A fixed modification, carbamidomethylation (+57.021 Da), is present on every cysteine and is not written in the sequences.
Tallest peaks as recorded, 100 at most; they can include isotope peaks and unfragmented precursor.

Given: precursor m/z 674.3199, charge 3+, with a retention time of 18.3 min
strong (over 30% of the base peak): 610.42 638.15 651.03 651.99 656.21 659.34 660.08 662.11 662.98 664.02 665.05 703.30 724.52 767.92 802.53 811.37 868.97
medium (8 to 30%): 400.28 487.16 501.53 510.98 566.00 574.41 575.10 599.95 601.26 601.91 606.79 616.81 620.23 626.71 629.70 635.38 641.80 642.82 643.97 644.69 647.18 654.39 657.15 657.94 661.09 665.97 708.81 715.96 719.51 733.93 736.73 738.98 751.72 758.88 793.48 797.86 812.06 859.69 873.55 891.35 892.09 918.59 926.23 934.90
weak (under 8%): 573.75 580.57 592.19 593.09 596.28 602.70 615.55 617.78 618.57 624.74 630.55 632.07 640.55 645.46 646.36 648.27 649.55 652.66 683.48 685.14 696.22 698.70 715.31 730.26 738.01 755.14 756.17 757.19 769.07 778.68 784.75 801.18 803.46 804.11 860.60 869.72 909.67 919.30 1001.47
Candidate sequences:
1) GQVPGHASQGTQAVESSCSK[Label:13C(6)]	99%
Elemental formula: C74[13C]6H131N27O32S
Theoretical neutral mass: 2019.9375 Da
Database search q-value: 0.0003
Fragment assignments:
400.28  y(3)
487.16  y(4)
510.98  b(11)^2+
574.41  y(5)
575.10  b(12)^2+
610.42  b(13)^2+
644.69  y(12)^2+
660.08  b(14)^2+
703.30  y(6)
724.52  b(15)^2+
767.92  b(16)^2+
802.53  y(7)
803.46  y(7) 13C
811.37  b(17)^2+
868.97  y(17)^2+
873.55  y(8)
918.59  y(18)^2+
934.90  b(19)^2+
1001.47  y(9)

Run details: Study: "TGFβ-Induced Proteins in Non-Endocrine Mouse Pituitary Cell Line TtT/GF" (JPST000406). Species: Mus musculus. Conditions of this sample: strain: TtT/GF; material: cultured cells; silac mix: vehicle (light) and TGFβ (heavy); fraction: fraction 16. Proteins were proteolysed with trypsin. Note that the instrument was LTQ Orbitrap. Low-resolution MS/MS; allow 0.5 m/z on fragment masses.